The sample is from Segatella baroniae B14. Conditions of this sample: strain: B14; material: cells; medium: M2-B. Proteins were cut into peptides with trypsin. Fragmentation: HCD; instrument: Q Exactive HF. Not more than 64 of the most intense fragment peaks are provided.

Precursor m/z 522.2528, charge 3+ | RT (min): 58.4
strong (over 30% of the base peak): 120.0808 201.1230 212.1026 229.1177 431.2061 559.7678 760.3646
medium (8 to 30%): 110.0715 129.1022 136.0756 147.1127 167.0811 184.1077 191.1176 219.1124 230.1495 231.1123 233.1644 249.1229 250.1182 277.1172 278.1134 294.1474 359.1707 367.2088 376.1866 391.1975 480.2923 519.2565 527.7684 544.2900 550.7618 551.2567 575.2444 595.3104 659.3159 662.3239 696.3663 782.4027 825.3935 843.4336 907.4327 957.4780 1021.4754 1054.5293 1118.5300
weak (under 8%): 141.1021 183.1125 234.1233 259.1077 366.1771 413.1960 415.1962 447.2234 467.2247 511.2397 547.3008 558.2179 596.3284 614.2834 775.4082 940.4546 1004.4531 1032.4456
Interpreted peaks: [(147.1127, "y1"), (294.1474, "y2"), (431.2061, "y3"), (544.2900, "y4"), (659.3159, "y5"), (760.3646, "y6"), (907.4327, "y7"), (511.2397, "y8^2+"), (1118.5300, "y9"), (559.7678, "y9^2+"), (229.1177, "b2"), (376.1866, "b3"), (447.2234, "b4"), (129.1022, "y1-H2O"), (230.1495, "y2-CH4SO"), (367.2088, "y3-CH4SO"), (413.1960, "y3-H2O"), (480.2923, "y4-CH4SO"), (696.3663, "y6-CH4SO"), (843.4336, "y7-CH4SO"), (957.4780, "y8-CH4SO"), (1054.5293, "y9-CH4SO"), (527.7684, "y9-CH4SO^2+"), (550.7618, "y9-H2O^2+"), (551.2567, "y9-NH3^2+"), (201.1230, "a2"), (184.1077, "internal PN-CO"), (191.1176, "internal FA-CO"), (212.1026, "internal PN"), (219.1124, "internal FA"), (231.1123, "internal FT-H2O"), (249.1229, "internal FT"), (259.1077, "internal EF-H2O"), (277.1172, "internal EF"), (359.1707, "internal PNF"), (366.1771, "internal DIH"), (467.2247, "internal TDIH"), (575.2444, "internal PNFTD"), (110.0715, "imm(H)"), (120.0808, "imm(F)")]
Hits:
- VEFAPNFTDIHM[Oxidation]K (prob. 99%)
Mods: oxidation on M12 | Elemental formula: C71H105N17O21S | Theoretical neutral mass: 1563.7392 Da | Precursor error: -1.7 ppm | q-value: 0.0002 | Source protein: Exo-poly-alpha-D-galacturonosidase (PBR_0309, D8E084) | Residues: 397-409 | Protein's organism: Segatella baroniae | Observed mass: 1563.737 Da